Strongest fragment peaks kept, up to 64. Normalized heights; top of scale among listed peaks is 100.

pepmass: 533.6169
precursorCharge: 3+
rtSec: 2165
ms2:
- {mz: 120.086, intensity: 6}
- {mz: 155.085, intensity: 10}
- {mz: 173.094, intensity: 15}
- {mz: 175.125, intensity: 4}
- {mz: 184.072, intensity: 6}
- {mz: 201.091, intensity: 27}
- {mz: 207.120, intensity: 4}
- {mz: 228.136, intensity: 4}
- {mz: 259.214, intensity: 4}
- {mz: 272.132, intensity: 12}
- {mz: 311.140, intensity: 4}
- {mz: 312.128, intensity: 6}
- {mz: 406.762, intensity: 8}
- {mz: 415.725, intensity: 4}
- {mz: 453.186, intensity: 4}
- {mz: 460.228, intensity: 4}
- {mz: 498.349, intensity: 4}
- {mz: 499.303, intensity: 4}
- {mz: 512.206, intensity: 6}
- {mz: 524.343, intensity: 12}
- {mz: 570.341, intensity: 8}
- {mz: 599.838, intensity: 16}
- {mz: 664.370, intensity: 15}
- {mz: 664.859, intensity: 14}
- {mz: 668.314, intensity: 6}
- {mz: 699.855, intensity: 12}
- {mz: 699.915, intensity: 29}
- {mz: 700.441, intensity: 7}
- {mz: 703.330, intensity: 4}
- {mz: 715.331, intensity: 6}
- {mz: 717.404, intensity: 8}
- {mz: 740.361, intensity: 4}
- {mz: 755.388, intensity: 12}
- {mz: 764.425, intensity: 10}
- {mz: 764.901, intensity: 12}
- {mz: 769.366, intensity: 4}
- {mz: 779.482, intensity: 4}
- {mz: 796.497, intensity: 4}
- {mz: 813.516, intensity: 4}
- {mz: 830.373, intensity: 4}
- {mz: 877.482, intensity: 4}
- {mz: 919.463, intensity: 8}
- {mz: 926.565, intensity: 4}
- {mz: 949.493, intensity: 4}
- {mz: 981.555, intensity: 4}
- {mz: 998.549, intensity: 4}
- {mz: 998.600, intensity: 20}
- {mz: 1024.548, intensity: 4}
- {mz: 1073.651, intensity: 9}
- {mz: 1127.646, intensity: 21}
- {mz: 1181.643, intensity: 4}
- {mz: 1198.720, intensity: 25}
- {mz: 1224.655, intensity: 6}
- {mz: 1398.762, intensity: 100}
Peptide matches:
1. (+42.01)-TGAGAGGGTRITGVEPR (low)
Labelled peaks: 173.094 a2 | 175.125 y1 | 201.091 b2 | 272.132 b3 | 311.140 b4-H2O | 599.838 b14^2 | 664.370 y14^2 | 699.855 y15^2 | 1024.548 b12-H2O | 1181.643 y12-H2O | 1398.762 y15

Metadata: Organisms in this study: Arabidopsis thaliana and Zea mays. Protease used: trypsin. The spectra were recorded on TripleTOF 5600.